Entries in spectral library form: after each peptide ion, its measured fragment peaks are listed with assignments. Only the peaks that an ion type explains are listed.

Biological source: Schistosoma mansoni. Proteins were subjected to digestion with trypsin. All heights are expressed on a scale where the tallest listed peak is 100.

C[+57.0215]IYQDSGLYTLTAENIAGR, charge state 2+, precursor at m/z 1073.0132
1) 1208.622   100 y11
2) 246.127   93 a2
3) 1045.560   80 y10
4) 1465.757   65 y14
5) 274.122   56 b2
6) 1378.730   48 y13
7) 831.432   42 y8
8) 175.119   34 y1
9) 530.305   33 y5
10) 1871.906   26 y17
11) 1580.775   23 y15
12) 944.517   19 y9
13) 1321.704   17 y12
14) 730.382   17 y7
15) 232.141   12 y2
16) 421.208   9 int SGLY
Conf.: 0.90

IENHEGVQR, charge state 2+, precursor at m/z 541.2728
1) 588.311   100 y5
2) 459.268   89 y4
3) 86.097   80 L/I immonium
4) 839.412   74 y7
5) 725.370   52 y6
6) 215.139   29 a2
7) 110.071   28 H immonium
8) 243.134   24 b2
9) 175.119   20 y1
10) 466.242   17 a4
11) 968.453   13 y8
12) 252.109   12 int NH
13) 363.188   11 y6++
14) 822.387   10 y7-NH3
15) 303.177   8 y2
16) 381.152   8 int ENH
17) 267.109   7 int HE
18) 1081.540   7 precursor
19) 494.238   7 b4
20) 475.725   6 y8-H2O++
21) 102.055   5 E immonium
22) 951.427   5 y8-NH3
23) 363.141   4 int ENH-H2O
24) 286.151   4 y2-NH3
25) 779.367   4 b7
26) 570.299   4 y5-H2O
27) 420.210   3 y7++
28) 87.056   3 N immonium
29) 158.093   3 y1-NH3
30) 224.115   2 int NH-CO
31) 239.114   2 int HE-CO
32) 244.093   2 int EN
33) 357.177   2 b3
34) 84.045   2 E-H2O immonium
35) 112.087   2 R-NH3 immonium
36) 411.698   2 y7-NH3++
37) 249.098   1 int HE-H2O
Conf.: 0.99

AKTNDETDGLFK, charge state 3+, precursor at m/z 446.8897
1) 129.103   100 y1-H2O
2) 294.181   54 y2
3) 464.287   39 y4
4) 579.314   38 y5
5) 680.361   35 y6
6) 120.081   35 F immonium
7) 102.055   34 E immonium
8) 147.113   31 y1
9) 530.257   25 b5
10) 130.087   20 y1-NH3
11) 200.140   14 b2
12) 286.140   12 int DGL
13) 274.104   11 int TDG
14) 276.170   9 y2-H2O
15) 791.394   7 y7-H2O
16) 331.125   7 int TND
17) 217.082   6 int TD
18) 216.099   6 int TN
19) 171.113   6 int GL
20) 245.077   5 int DE
21) 387.188   5 int TDGL
22) 415.230   5 b4
23) 143.118   5 int GL-CO
24) 662.352   4 y6-H2O
25) 407.266   4 y3
26) 183.113   4 b2-NH3
27) 512.248   4 b5-H2O
28) 101.108   3 K immonium
29) 459.221   3 int KTND
30) 301.187   2 b3
31) 659.304   2 b6
32) 230.077   2 int ND
33) 199.072   2 int TD-H2O
34) 398.203   2 b4-NH3
35) 513.234   2 b5-NH3
36) 313.115   2 int TND-H2O
37) 588.265   1 b11-NH3++
38) 277.155   1 y2-NH3
39) 433.211   1 int DGLF
40) 204.136   1 y3++
41) 189.087   1 int TD-CO
Conf.: 0.99

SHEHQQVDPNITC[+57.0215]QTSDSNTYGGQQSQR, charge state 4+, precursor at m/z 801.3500
1) 760.371   100 y7
2) 961.413   65 b8
3) 923.435   40 y8
4) 703.350   20 y6
5) 846.385   20 b7
6) 518.268   14 y4
7) 390.209   14 y3
8) 1285.583   9 b11
9) 1024.485   9 y9
10) 1172.512   9 b10
11) 747.317   8 b6
12) 619.260   7 b5
13) 491.200   7 b4
14) 327.131   5 int DPN
15) 289.097   5 int C[+57.0215]Q
16) 743.343   5 y7-NH3
17) 646.327   5 y5
18) 325.188   4 int PNI
19) 390.145   4 int TC[+57.0215]Q
20) 1225.553   4 y11
21) 225.095   3 b2
22) 262.086   3 int TC[+57.0215]
23) 643.302   3 b11++
24) 1138.526   3 y10
25) 374.162   3 b6++
26) 303.178   2 y2
27) 426.234   2 int PNIT
28) 1427.621   2 y13
29) 1120.506   2 y10-H2O
30) 1340.583   2 y12
31) 943.400   2 b8-H2O
32) 944.386   2 b8-NH3
33) 354.143   2 b3
34) 829.361   2 b7-NH3
35) 500.259   2 y4-H2O
36) 243.110   1 int GGQ
37) 423.695   1 b7++
Conf.: 0.99